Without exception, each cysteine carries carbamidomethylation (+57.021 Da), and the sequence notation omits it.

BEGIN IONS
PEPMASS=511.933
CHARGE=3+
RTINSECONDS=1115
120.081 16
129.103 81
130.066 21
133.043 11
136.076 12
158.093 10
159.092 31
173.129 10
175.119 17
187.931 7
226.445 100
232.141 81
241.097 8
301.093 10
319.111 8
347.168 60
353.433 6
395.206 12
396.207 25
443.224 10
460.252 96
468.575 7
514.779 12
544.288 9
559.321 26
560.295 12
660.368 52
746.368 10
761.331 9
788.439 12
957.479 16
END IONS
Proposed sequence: IKGTCWQTVIDGR [confident]
Modifications: only the fixed ones; Explained intensity: 51%; Cleavages seen: 7 of 12; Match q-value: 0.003; Organism: Homo sapiens; Measured neutral mass: 1532.777 Da; Order taken from the database: I1-W6
Peak annotations: y4+ (460.25) | y2+ (232.14) | y3+ (347.17) | y6+ (660.37) | immonium W (159.09) | y5+ (559.32) | y1+ (175.12) | immonium C(cam) (133.04) | b6+ (746.37) | y1-NH3+ (158.09) | y4-NH3+ (443.22)

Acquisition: The specimen is from Homo sapiens. Sample details: material: decellularized placental extracellular matrix. The digestion used trypsin. Run on Orbitrap Exploris 480.